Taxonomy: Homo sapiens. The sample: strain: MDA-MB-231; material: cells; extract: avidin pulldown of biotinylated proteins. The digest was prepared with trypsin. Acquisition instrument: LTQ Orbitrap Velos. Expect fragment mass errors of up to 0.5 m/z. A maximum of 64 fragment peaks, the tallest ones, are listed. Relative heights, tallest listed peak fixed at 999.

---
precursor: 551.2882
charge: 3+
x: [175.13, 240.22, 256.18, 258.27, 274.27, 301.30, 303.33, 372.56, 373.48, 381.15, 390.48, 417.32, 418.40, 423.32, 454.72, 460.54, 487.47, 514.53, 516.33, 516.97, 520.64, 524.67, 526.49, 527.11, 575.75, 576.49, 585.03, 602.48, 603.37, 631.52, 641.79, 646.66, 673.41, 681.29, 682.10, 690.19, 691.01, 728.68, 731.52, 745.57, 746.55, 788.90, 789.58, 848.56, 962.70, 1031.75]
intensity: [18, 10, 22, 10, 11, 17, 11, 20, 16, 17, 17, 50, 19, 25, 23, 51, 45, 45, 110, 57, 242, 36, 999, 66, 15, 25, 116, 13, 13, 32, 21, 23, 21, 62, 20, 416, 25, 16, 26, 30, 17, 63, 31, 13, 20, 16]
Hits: {"[+57.0215]-ESPLHGTQNTINKR": "50%", "E[+57.0215]SPLHGTQNTINKR": "20%"}
Localization is not certain.
Marked peaks (top candidate): 256.18 b2-18, 417.32 y3, 418.40 y3 isotope, 460.54 y12^3+, 516.33 y9^2+, 585.03 y10^2+, 631.52 y5, 641.79 y11^2+, 690.19 y12^2+, 745.57 y6, 746.55 y6 isotope